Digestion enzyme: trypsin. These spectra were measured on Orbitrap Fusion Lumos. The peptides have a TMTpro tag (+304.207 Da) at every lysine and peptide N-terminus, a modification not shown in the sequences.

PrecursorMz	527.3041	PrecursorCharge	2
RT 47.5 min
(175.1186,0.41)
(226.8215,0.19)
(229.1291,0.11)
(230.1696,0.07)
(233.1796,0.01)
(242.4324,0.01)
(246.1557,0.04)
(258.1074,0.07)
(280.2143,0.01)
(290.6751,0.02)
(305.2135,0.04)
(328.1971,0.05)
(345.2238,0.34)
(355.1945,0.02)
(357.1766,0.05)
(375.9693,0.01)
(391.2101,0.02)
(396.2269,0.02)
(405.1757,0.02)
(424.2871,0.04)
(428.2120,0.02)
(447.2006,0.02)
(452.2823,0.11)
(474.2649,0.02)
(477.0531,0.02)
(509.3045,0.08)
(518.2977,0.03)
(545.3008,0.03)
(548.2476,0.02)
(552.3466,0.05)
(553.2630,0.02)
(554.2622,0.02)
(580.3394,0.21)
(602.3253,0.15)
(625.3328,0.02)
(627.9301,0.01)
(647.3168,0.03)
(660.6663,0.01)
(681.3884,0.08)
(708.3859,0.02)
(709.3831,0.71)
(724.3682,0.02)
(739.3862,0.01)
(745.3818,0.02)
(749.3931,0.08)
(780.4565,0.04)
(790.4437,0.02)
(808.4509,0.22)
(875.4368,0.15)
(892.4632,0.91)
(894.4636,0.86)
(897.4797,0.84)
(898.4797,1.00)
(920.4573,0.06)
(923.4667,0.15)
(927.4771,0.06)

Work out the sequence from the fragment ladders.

Charge 2+ and m/z 527.3041 put the neutral mass of the precursor at 1052.594 Da.

The y-ion series, read from the C-terminus, with a start of 19.018 (water plus a proton):
y1 175.1186: +156.1008 = R
y2 246.1557: +71.0371 = A
y3 345.2238: +99.0681 = V
y4 474.2649: +129.0411 = E
y5 545.3008: +71.0359 = A
y6 602.3253: +57.0245 = G
From the last y ion to the whole peptide (MH+): 451.28 = F with the terminal +304.21

b series from the N-terminal end, starting value H+ (1.007):
b1 452.2823: +451.2750 = F with the terminal +304.21
b2 509.3045: +57.0222 = G
b3 580.3394: +71.0349 = A
b4 709.3831: +129.0437 = E
b5 808.4509: +99.0678 = V
Last b -> MH+ - H2O (whole peptide): 227.14 = a gap consistent with A + R, or L/I + N, or Q + V

Answer: the peptide is FGAEVAR, with calculated mass 1052.594 Da.

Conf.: secure, 99%
Explained peaks: 175.12: y1 | 229.13: y2-NH3 | 246.16: y2 | 258.11: int(GAE) | 305.21: tag ion | 328.20: y3-NH3 | 345.22: y3 | 357.18: int(GAEV) | 424.29: a1 | 452.28: b1 | 474.26: y4 | 509.30: b2 | 518.30: prec-H2O²⁺ | 545.30: y5 | 552.35: a3 | 580.34: b3 | 602.33: y6 | 681.39: a4 | 709.38: b4 | 780.46: a5 | 790.44: b5-H2O | 808.45: b5